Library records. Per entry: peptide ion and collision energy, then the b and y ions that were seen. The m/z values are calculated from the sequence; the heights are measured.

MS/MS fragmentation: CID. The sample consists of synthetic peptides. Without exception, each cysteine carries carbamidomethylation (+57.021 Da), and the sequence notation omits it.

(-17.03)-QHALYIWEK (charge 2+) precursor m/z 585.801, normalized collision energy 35
x=249.098 y=330 [b2+]
x=276.155 y=40 [y2+]
x=320.135 y=539 [b3+]
x=433.219 y=559 [b4+]
x=462.235 y=310 [y3+]
x=530.285 y=10 [y8++]
x=575.319 y=509 [y4+]
x=596.283 y=280 [b5+]
x=709.367 y=160 [b6+]
x=738.382 y=999 [y5+]
x=851.466 y=310 [y6+]
x=895.446 y=40 [b7+]
x=922.503 y=360 [y7+]
x=1024.489 y=80 [b8+]

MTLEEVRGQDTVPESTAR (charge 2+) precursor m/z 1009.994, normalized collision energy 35
x=434.236 y=130 [y4+]
x=658.831 y=20 [y12++]
x=660.331 y=240 [y6+]
x=703.333 y=20 [b6+]
x=708.365 y=250 [y13++]
x=759.400 y=90 [y7+]
x=772.887 y=160 [y14++]
x=836.896 y=20 [b15++]
x=837.408 y=30 [y15++]
x=859.434 y=120 [b7+]
x=860.447 y=999 [y8+]
x=887.420 y=20 [b16++]
x=893.950 y=20 [y16++]
x=916.456 y=30 [b8+]
x=944.474 y=20 [y17++]
x=975.474 y=90 [y9+]
x=1044.514 y=30 [b9+]
x=1103.533 y=20 [y10+]
x=1159.541 y=859 [b10+]
x=1160.554 y=609 [y11+]
x=1260.589 y=70 [b11+]
x=1316.655 y=20 [y12+]
x=1359.657 y=230 [b12+]
x=1456.710 y=10 [b13+]
x=1585.753 y=150 [b14+]
x=1673.809 y=20 [y15+]
x=1773.832 y=20 [b16+]
x=1844.870 y=40 [b17+]

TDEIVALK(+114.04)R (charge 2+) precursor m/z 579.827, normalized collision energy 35
x=175.119 y=60 [y1+]
x=217.082 y=130 [b2+]
x=346.124 y=390 [b3+]
x=350.727 y=10 [y5++]
x=407.269 y=50 [y6++]
x=417.257 y=380 [y2+]
x=459.209 y=420 [b4+]
x=471.790 y=130 [y7++]
x=529.304 y=30 [y8++]
x=530.341 y=779 [y3+]
x=558.277 y=340 [b5+]
x=601.378 y=999 [y4+]
x=629.314 y=160 [b6+]
x=700.446 y=979 [y5+]
x=742.398 y=170 [b7+]
x=813.531 y=210 [y6+]
x=942.573 y=90 [y7+]
x=984.536 y=130 [b8+]

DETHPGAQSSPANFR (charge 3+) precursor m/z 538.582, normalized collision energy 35
x=175.119 y=10 [y1+]
x=245.077 y=70 [b2+]
x=302.664 y=390 [y5++]
x=322.187 y=10 [y2+]
x=346.124 y=90 [b3+]
x=354.651 y=50 [b7++]
x=389.696 y=50 [y7++]
x=418.680 y=150 [b8++]
x=436.230 y=70 [y3+]
x=453.725 y=150 [y8++]
x=462.196 y=270 [b9++]
x=483.183 y=130 [b4+]
x=489.244 y=30 [y9++]
x=505.712 y=659 [b10++]
x=507.267 y=170 [y4+]
x=517.754 y=80 [y10++]
x=554.239 y=30 [b11++]
x=566.281 y=70 [y11++]
x=589.757 y=20 [b12++]
x=604.320 y=999 [y5+]
x=634.810 y=40 [y12++]
x=637.258 y=20 [b6+]
x=646.779 y=30 [b13++]
x=685.334 y=360 [y13++]
x=691.352 y=80 [y6+]
x=708.295 y=130 [b7+]
x=720.313 y=20 [b14++]
x=749.855 y=10 [y14++]
x=778.384 y=110 [y7+]
x=836.353 y=60 [b8+]
x=906.443 y=20 [y8+]
x=923.385 y=30 [b9+]
x=1010.417 y=90 [b10+]

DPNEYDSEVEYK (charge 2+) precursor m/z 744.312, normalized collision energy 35
x=310.176 y=170 [y2+]
x=327.130 y=40 [b3+]
x=439.219 y=180 [y3+]
x=456.173 y=300 [b4+]
x=538.287 y=110 [y4+]
x=619.236 y=200 [b5+]
x=638.272 y=140 [y10++]
x=667.330 y=50 [y5+]
x=686.799 y=260 [y11++]
x=734.263 y=90 [b6+]
x=754.362 y=200 [y6+]
x=821.295 y=30 [b7+]
x=869.389 y=440 [y7+]
x=950.337 y=70 [b8+]
x=1032.452 y=999 [y8+]
x=1049.406 y=140 [b9+]
x=1161.495 y=250 [y9+]
x=1178.448 y=150 [b10+]
x=1275.538 y=90 [y10+]
x=1341.512 y=50 [b11+]

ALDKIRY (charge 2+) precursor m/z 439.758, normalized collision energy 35
x=182.081 y=90 [y1+]
x=185.128 y=210 [b2+]
x=290.184 y=160 [y4++]
x=300.155 y=130 [b3+]
x=338.182 y=260 [y2+]
x=347.698 y=709 [y5++]
x=349.221 y=519 [b6++]
x=404.240 y=450 [y6++]
x=428.250 y=50 [b4+]
x=451.266 y=490 [y3+]
x=541.334 y=70 [b5+]
x=579.361 y=440 [y4+]
x=694.388 y=999 [y5+]
x=697.436 y=70 [b6+]
x=807.472 y=10 [y6+]

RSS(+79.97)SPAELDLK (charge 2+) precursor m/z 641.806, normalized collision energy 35
x=244.140 y=40 [b2+]
x=260.197 y=979 [y2+]
x=298.115 y=20 [b5++]
x=375.224 y=150 [y3+]
x=393.224 y=10 [y7++]
x=398.155 y=20 [b7++]
x=411.139 y=10 [b3+]
x=454.697 y=40 [b8++]
x=488.308 y=420 [y4+]
x=498.171 y=100 [b4+]
x=512.211 y=20 [b9++]
x=520.239 y=20 [y9++]
x=563.755 y=30 [y10++]
x=568.753 y=90 [b10++]
x=595.224 y=40 [b5+]
x=617.350 y=100 [y5+]
x=666.261 y=80 [b6+]
x=688.388 y=40 [y6+]
x=785.440 y=350 [y7+]
x=795.303 y=310 [b7+]
x=872.472 y=100 [y8+]
x=908.387 y=170 [b8+]
x=1023.414 y=999 [b9+]
x=1039.471 y=140 [y9+]
x=1126.503 y=10 [y10+]
x=1136.498 y=240 [b10+]

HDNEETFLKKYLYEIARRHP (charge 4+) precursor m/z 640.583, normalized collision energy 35
x=253.093 y=71 [b2+]
x=363.638 y=24 [b6++]
x=375.230 y=107 [y6++]
x=409.231 y=12 [y3+]
x=482.605 y=71 [y11+++]
x=493.714 y=24 [b8++]
x=496.179 y=48 [b4+]
x=521.283 y=59 [y8++]
x=525.304 y=107 [y12+++]
x=557.762 y=24 [b9++]
x=561.279 y=59 [b13+++]
x=562.998 y=155 [y13+++]
x=565.332 y=48 [y4+]
x=577.825 y=178 [y9++]
x=604.293 y=36 [b14+++]
x=612.021 y=999 [y14+++]
x=621.809 y=309 [b10++]
x=625.221 y=297 [b5+]
x=659.357 y=440 [y10++]
x=665.667 y=36 [b16+++]
x=688.718 y=166 [y16+++]
x=703.341 y=24 [b11++]
x=717.701 y=59 [b17+++]
x=723.404 y=797 [y11++]
x=726.269 y=119 [b6+]
x=731.732 y=119 [y17+++]
x=769.734 y=571 [b18+++]
x=787.452 y=619 [y12++]
x=808.089 y=975 [y19+++]
x=815.421 y=155 [b19+++]
x=841.415 y=36 [b13++]
x=843.994 y=226 [y13++]
x=873.337 y=131 [b7+]
x=878.495 y=12 [y7+]
x=905.936 y=95 [b14++]
x=917.528 y=59 [y14++]
x=968.052 y=107 [y15++]
x=986.421 y=178 [b8+]
x=1032.573 y=59 [y16++]
x=1097.094 y=24 [y17++]
x=1114.516 y=36 [b9+]

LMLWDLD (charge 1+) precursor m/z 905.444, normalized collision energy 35
x=358.216 y=60 [b3+]
x=544.295 y=120 [b4+]
x=548.235 y=160 [y4+]
x=659.322 y=410 [b5+]
x=661.319 y=210 [y5+]
x=772.406 y=999 [b6+]
x=792.360 y=30 [y6+]

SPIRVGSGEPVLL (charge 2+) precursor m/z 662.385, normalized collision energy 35
x=245.186 y=60 [y2+]
x=441.307 y=190 [y4+]
x=442.235 y=40 [b9++]
x=454.277 y=40 [b4+]
x=490.762 y=50 [b10++]
x=540.296 y=270 [b11++]
x=553.346 y=60 [b5+]
x=570.350 y=20 [y5+]
x=596.838 y=999 [b12++]
x=610.367 y=40 [b6+]
x=627.371 y=10 [y6+]
x=697.399 y=30 [b7+]
x=714.403 y=20 [y7+]
x=754.421 y=20 [b8+]
x=771.425 y=30 [y8+]
x=870.493 y=30 [y9+]
x=883.463 y=390 [b9+]
x=1026.594 y=20 [y10+]
x=1079.584 y=250 [b11+]
x=1192.668 y=10 [b12+]

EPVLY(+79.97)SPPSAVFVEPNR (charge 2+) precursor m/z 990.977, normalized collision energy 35
x=326.171 y=20 [b3+]
x=386.215 y=230 [y3+]
x=466.253 y=10 [y8++]
x=515.257 y=370 [y4+]
x=558.296 y=10 [y10++]
x=606.822 y=70 [y11++]
x=614.326 y=160 [y5+]
x=650.338 y=10 [y12++]
x=682.285 y=60 [b5+]
x=761.394 y=569 [y6+]
x=769.317 y=80 [b6+]
x=771.853 y=30 [y13++]
x=828.395 y=140 [y14++]
x=860.462 y=210 [y7+]
x=866.370 y=30 [b7+]
x=877.929 y=70 [y15++]
x=926.456 y=160 [y16++]
x=931.500 y=130 [y8+]
x=963.422 y=150 [b8+]
x=1018.532 y=40 [y9+]
x=1050.454 y=40 [b9+]
x=1115.584 y=110 [y10+]
x=1121.491 y=30 [b10+]
x=1212.637 y=999 [y11+]
x=1220.560 y=90 [b11+]
x=1299.669 y=559 [y12+]
x=1367.628 y=50 [b12+]
x=1466.697 y=110 [b13+]
x=1542.699 y=120 [y13+]
x=1595.739 y=110 [b14+]
x=1655.783 y=50 [y14+]

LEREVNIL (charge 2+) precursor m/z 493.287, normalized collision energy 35
x=243.134 y=54 [b2+]
x=245.186 y=282 [y2+]
x=264.642 y=22 [b4++]
x=359.229 y=98 [y3+]
x=371.198 y=185 [b6++]
x=399.235 y=119 [b3+]
x=427.740 y=999 [b7++]
x=436.745 y=152 [y7++]
x=458.297 y=33 [y4+]
x=528.278 y=33 [b4+]
x=587.340 y=22 [y5+]
x=627.346 y=271 [b5+]
x=741.389 y=803 [b6+]
x=743.441 y=98 [y6+]
x=854.473 y=315 [b7+]
x=872.484 y=22 [y7+]